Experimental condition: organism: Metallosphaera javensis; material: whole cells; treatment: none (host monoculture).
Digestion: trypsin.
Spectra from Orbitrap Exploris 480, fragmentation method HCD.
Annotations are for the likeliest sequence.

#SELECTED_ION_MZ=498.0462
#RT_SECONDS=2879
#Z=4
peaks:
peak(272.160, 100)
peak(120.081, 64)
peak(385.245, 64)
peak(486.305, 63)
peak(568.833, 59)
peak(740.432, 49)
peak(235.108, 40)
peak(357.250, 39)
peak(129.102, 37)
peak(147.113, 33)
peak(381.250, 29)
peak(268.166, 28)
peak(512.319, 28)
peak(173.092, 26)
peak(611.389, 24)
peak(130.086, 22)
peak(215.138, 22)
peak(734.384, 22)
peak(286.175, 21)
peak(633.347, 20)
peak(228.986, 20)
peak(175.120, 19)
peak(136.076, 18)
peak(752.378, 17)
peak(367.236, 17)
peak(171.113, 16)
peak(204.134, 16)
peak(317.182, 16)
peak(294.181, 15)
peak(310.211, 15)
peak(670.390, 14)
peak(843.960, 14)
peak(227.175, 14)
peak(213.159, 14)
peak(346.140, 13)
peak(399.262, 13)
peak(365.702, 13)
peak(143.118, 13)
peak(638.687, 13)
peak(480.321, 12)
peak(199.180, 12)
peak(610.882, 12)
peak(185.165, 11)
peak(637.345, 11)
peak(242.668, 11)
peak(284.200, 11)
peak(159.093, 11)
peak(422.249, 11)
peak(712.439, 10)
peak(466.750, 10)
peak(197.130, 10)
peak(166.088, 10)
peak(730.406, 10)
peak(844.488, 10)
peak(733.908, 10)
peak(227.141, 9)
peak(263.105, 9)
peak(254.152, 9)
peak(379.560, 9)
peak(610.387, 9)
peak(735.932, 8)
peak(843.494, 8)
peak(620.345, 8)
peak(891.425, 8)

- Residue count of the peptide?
  Residues: 16.

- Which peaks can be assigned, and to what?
  120.08 immonium F
129.10 y1-H2O
130.09 y1-NH3
147.11 y1
204.13 y3^2
294.18 y2
317.18 y5^2
379.56 y9^3
512.32 b4
568.83 y9^2
610.39 b10^2
611.39 b5
670.39 b11-NH3^2
712.44 a6
730.41 int PLRHPE
740.43 b6

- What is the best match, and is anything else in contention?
  IRELVELPLRHPELFK
Probability: 99%

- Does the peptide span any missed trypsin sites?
  Yes, 2: after R2 and R10.